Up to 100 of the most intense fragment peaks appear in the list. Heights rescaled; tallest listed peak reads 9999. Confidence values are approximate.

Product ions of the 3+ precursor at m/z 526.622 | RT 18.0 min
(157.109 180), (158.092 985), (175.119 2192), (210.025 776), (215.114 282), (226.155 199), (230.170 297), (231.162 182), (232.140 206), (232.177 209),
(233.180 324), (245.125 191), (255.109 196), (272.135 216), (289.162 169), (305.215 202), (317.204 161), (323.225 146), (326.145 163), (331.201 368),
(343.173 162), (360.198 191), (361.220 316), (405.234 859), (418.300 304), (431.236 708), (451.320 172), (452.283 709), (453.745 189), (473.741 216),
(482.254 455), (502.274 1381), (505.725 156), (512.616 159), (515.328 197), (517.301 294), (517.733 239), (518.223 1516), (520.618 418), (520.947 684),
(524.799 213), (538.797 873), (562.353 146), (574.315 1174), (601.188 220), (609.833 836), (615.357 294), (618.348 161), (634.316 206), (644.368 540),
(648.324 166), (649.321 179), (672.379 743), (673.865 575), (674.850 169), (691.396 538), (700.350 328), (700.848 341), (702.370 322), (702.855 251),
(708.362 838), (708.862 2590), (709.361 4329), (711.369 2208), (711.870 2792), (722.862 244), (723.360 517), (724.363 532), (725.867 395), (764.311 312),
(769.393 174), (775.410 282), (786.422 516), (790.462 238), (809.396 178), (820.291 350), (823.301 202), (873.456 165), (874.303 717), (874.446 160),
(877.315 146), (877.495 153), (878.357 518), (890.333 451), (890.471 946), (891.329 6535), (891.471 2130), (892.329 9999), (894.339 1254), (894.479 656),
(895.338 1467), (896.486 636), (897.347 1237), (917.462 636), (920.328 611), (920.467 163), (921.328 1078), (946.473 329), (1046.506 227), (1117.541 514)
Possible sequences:
  [TMTpro]-RAEMNGLAAQGR - almost certain, 99%
Chemical formula: C58[13C]7H113N21[15N]2O20S; Theoretical neutral mass: 1576.8428 Da; Bond coverage: 11 of 11; Taxon: Mus musculus
Labelled peaks:
y(1)-H2O: 157.109
y(1)-NH3: 158.092
y(1): 175.119
y(2)-NH3: 215.114
b(1)^2: 231.162
y(2): 232.140
cleaved tag: 305.215
b(3)^2: 331.201
y(3)-NH3: 343.173
y(3): 360.198
y(4): 431.236
b(5)^2: 453.745
b(6)-NH3^2: 473.741
b(6)^2: 482.254
y(5): 502.274
b(2)-NH3: 515.328
precursor-H2O^3: 520.618
precursor-NH3^3: 520.947
b(7)^2: 538.797
b(8)^2: 574.315
b(9)^2: 609.833
y(6): 615.357
b(3)-NH3: 644.368
y(7): 672.379
b(10)^2: 673.865
b(11)^2: 702.370
y(8)-NH3: 769.393
b(4)-NH3: 775.410
y(8): 786.422
y(9): 917.462
b(6)-NH3: 946.473
y(10): 1046.506
y(11): 1117.541

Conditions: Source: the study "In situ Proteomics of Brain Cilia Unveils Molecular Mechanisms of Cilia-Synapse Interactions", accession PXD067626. The biological source of the sample is Mus musculus. The sample: extract: streptavidin-enriched biotinylated proteins; fraction: fraction 9. The sample was digested using trypsin. Fragmentation technique: HCD.